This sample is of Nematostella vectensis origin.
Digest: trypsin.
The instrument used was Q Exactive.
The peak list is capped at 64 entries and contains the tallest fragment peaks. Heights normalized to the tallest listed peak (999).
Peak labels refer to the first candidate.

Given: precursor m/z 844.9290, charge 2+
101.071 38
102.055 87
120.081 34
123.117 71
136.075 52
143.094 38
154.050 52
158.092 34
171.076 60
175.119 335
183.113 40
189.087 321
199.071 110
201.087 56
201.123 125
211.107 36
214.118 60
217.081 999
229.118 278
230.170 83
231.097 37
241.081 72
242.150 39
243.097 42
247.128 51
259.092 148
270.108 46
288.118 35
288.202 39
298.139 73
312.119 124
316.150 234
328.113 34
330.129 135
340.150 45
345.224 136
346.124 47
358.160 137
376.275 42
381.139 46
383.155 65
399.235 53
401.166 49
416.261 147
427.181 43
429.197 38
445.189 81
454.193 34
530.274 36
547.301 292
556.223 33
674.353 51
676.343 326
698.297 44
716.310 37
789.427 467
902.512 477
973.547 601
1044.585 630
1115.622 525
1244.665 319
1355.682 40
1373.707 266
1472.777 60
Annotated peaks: b2 at 217.081; y10 at 1044.585; y9 at 973.547; y11 at 1115.622; y8 at 902.512; y7 at 789.427; y1 at 175.119; y6 at 676.343; a2 at 189.087; y12 at 1244.665; y5 at 547.301; int. EV at 229.118; y13 at 1373.707; b3 at 316.150; int. EE at 259.092; y4 at 416.261; int. EVE at 358.160; y3 at 345.224; int. EEA at 330.129; int. EV-CO at 201.123; int. EEA-H2O at 312.119; b2-H2O at 199.071; imm. E at 102.055; b4 at 445.189; b3-H2O at 298.139; int. EE-H2O at 241.081; y14 at 1472.777; int. AAA at 214.118; int. EA at 201.087; y4-NH3 at 399.235; int. EEAA at 401.166; int. EVE-H2O at 340.150; b7-H2O at 698.297; b4-H2O at 427.181; y2 at 288.202; int. AGI at 242.150; int. VEEA at 429.197; b7 at 716.310; int. EE-CO at 231.097; y5-NH3 at 530.274; int. EV-H2O at 211.107; y1-NH3 at 158.092; b5-H2O at 556.223
Assignment: SEVEEAAALLEMAGIR
Probability: 99%
PTMs: none
Molecular formula: C71H121N19O26S
Precursor error: -1.0 ppm
Share of listed intensity explained: 89%
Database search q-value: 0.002
Protein: VWFA domain-containing protein (NEMVEDRAFT_v1g207953, A7S7E3)
Order taken from the database: S1-E2